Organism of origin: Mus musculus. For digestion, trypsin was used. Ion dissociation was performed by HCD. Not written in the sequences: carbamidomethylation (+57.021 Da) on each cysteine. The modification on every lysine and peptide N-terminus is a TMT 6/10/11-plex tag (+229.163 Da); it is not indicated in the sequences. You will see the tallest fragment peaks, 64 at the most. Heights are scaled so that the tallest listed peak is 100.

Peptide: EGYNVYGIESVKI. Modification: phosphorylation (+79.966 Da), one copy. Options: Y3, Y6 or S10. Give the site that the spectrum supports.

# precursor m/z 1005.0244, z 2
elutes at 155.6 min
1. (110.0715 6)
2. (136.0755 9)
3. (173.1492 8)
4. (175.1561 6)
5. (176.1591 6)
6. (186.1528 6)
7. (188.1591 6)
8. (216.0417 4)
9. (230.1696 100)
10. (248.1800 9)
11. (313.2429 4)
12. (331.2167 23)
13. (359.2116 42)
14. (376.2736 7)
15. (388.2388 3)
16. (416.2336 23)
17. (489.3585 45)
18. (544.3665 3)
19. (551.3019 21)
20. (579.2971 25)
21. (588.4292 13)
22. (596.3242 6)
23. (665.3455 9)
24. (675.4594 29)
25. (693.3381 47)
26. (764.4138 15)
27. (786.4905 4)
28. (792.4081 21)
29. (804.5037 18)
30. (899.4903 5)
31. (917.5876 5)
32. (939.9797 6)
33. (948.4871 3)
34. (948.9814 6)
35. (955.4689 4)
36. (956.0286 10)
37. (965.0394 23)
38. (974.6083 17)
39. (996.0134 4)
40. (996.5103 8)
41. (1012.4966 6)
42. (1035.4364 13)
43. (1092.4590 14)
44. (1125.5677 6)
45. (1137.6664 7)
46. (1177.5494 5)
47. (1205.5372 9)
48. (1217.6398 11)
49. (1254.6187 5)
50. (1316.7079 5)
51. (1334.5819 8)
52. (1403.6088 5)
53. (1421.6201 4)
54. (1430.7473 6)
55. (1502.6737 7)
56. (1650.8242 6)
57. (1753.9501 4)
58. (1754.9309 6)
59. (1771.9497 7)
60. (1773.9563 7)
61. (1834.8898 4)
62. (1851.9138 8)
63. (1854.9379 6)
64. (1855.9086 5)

The residue carrying it is Y6: EGYNVY(ph)GIESVKI. Y6 accounts for b3 at 579.2971, b4 at 693.3381 and b5 at 792.4081, which Y3 cannot do. The assignment to Y6 agrees with y4 at 675.4594, y5 at 804.5037 and y7 at 974.6083, while the assignment to S10 does not.

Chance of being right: 99%
Peak labels:
489.3585: y2
588.4292: y3
675.4594: y4
804.5037: y5
917.5876: y6
974.6083: y7
1217.6398: y8
1316.7079: y9
1430.7473: y10
1650.8242: y12
359.2116: b1
416.2336: b2
579.2971: b3
693.3381: b4
792.4081: b5
1035.4364: b6
1092.4590: b7
1205.5372: b8
1334.5819: b9
1421.6201: b10
786.4905: y5-H2O
1403.6088: b10-H2O
1502.6737: b11-H2O
331.2167: a1
388.2388: a2
551.3019: a3
665.3455: a4
764.4138: a5
1177.5494: a8
956.0286: parent-H3PO4^2
996.0134: parent-H2O^2
996.5103: parent-NH3^2
544.3665: int(SVK)
136.0755: immonium Y
216.0417: immonium Y(ph)
230.1696: cleaved tag